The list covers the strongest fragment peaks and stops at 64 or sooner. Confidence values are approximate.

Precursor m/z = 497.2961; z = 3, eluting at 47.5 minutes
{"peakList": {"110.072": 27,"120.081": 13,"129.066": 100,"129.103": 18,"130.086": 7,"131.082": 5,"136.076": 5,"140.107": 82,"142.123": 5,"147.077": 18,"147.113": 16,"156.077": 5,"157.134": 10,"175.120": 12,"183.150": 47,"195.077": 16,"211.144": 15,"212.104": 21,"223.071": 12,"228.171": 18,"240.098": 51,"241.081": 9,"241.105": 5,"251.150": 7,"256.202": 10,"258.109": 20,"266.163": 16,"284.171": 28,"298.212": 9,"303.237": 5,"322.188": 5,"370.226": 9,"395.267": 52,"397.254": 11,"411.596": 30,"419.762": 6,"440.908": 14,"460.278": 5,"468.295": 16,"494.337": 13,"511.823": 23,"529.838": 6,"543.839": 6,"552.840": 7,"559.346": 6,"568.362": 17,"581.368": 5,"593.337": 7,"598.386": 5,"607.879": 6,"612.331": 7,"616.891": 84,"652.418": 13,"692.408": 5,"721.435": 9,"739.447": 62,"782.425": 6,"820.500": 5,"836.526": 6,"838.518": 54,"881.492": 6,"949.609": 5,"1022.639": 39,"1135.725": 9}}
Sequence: EQPLK(+56.03)VSK(+56.03)ALHK, 0.90
Modifications: propionylation on K5 and propionylation on K8; Theoretical neutral mass: 1488.8664 Da; Mass error: +0.0 ppm; Intensity explained: 63%; Protein: Alpha-1-antiproteinase (SERPINA1, P34955); Residues: 346-357; Precursor neutral mass: 1488.866 Da; Order not shown by the fragments: E1-Q2
Ion assignments: {"imm(H)": 110.072, "y1-H2O": 129.103, "y1-NH3": 130.086, "y1": 147.113, "internal PL-CO": 183.150, "internal PL": 211.144, "b2-H2O": 240.098, "b2-NH3": 241.081, "internal LH": 251.150, "b2": 258.109, "y2-H2O": 266.163, "y2": 284.171, "internal LK(+56.03)": 298.212, "internal ALH": 322.188, "y6^2": 370.226, "internal PLK(+56.03)": 395.267, "y3": 397.254, "y10^3": 411.596, "y7^2": 419.762, "y4": 468.295, "internal PLK(+56.03)V": 494.337, "y8^2": 511.823, "y9^2": 568.362, "internal PLK(+56.03)VS": 581.368, "y10-H2O^2": 607.879, "y10^2": 616.891, "y5": 652.418, "y6-H2O": 721.435, "y6": 739.447, "y7-H2O": 820.500, "y7": 838.518, "y8": 1022.639, "y9": 1135.725}

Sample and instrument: Sampled organism(s): Homo sapiens. The sample: strain: U2OS; material: cells (histone gel bands from total extract). Proteolytic enzyme: trypsin. Peptides were fragmented with HCD and the spectra were recorded on Q Exactive HF.